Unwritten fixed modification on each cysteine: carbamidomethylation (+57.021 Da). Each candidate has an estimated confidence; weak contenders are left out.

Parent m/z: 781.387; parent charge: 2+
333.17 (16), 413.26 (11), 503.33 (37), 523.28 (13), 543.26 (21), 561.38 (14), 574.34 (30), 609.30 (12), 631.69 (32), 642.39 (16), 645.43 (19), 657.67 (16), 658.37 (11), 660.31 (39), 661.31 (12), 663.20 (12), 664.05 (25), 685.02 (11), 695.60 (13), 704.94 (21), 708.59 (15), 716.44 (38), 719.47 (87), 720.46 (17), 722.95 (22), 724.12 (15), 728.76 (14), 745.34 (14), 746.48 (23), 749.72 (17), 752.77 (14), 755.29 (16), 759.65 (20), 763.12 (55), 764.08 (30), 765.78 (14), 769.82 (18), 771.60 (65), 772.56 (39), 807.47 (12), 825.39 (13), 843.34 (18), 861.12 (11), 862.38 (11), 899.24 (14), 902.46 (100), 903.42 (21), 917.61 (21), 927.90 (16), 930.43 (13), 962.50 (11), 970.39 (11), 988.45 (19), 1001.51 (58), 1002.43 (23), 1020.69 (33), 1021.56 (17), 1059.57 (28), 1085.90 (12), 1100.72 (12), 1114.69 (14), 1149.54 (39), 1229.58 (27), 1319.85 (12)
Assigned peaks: 333.17 = y(3), 503.33 = y(5), 574.34 = y(6), 645.43 = y(7), 716.44 = y(8), 902.46 = y(10), 1001.51 = y(11), 1114.69 = y(12), 561.38 = b(6), 660.31 = b(7), 988.45 = b(11), 1059.57 = b(12), 1229.58 = b(14), 543.26 = b(6)-H2O, 642.39 = b(7)-H2O, 970.39 = b(11)-H2O, 661.31 = b(7) M+1, 903.42 = y(10) M+1, 1002.43 = y(11) M+1
Putative peptide: SGGDMLVGEAAAGISAR [99%]
Molecular formula: C63H108N20O24S
Calculated monoisotopic mass: 1560.7566 Da
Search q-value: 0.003
Protein: Uncharacterized protein (KP509_30G063000, A0A8T2R315)
Residues: 73-89
Measured neutral mass: 1560.759 Da
Termini: one end was not made by the enzyme

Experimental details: Organism: Ceratopteris richardii. The sample: run type: fraction series; material: frond extract; extract: native extract, size exclusion chromatography. Digestion of the proteins employed trypsin. Tandem mass spectra were obtained on Orbitrap Fusion. MS2 resolution: low (0.5 m/z tolerance).